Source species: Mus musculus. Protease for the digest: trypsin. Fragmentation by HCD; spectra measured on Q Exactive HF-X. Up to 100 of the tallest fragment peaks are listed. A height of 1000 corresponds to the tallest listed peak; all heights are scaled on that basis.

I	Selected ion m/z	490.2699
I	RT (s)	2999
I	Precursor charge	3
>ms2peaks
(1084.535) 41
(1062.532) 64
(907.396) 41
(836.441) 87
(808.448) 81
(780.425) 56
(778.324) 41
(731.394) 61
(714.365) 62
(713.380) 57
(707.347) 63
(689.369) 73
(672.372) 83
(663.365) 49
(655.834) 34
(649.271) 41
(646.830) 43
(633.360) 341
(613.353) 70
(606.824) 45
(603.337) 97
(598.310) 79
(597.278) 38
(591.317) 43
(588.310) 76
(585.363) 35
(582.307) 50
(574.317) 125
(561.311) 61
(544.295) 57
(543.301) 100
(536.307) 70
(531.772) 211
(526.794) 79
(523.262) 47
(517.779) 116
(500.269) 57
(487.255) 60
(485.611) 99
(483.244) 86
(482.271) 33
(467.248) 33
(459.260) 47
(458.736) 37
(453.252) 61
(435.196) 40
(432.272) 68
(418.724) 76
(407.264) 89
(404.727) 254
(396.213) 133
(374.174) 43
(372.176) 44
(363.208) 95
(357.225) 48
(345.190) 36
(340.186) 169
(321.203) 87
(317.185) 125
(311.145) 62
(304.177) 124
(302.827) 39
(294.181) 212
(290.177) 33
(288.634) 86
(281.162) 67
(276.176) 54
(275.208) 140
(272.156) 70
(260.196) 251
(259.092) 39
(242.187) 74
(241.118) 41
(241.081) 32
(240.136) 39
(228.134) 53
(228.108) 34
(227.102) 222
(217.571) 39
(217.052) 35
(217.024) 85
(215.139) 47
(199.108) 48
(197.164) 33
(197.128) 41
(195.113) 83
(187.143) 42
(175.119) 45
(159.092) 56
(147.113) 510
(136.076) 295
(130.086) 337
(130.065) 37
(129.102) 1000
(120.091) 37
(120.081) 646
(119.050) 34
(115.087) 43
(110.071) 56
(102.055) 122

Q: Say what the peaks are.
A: y1 +K at 147.113 | y2 +F at 294.181 | y3 +I at 407.264 | y4 +E at 536.307 | y5 +P at 633.360 | y5^2 at 317.185 | y6 +F at 780.425 | b2 +RF at 304.177 | b3 +K at 432.272 | b4 +E at 561.311 | b4^2 at 281.162 | b5 +Q at 689.369 | b5^2 at 345.190 | b6 +F at 836.441 | b6^2 at 418.724 | b7^2 +P at 467.248 | b8 +E at 1062.532 | b8^2 at 531.772 | b9^2 +I at 588.310 | y1-H2O at 129.102 | y1-NH3 at 130.086 | y9-H2O^2 at 574.317 | b4-H2O at 543.301 | b4-NH3 at 544.295 | b4-H2O^2 at 272.156 | b7-NH3^2 at 458.736 | b8-NH3^2 at 523.262 | a6 at 808.448 | int PEI at 340.186 | int FPEI at 487.255 | imm. E at 102.055 | imm. F at 120.081

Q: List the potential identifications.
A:
- RFKEQFPEIFK	high

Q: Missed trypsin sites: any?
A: 2 skipped, after R1 and K3.

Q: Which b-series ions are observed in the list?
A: b2, b3, b4, b5, b6, b7, b8 and b9.

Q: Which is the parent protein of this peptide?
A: MCG1035416 (mCG_1035416, A0ABJ3HKR0), residues 139 to 149.

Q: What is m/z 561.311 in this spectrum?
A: mz=561.311; ion=b4; description=the first 4 residues (RFKE), charge 1+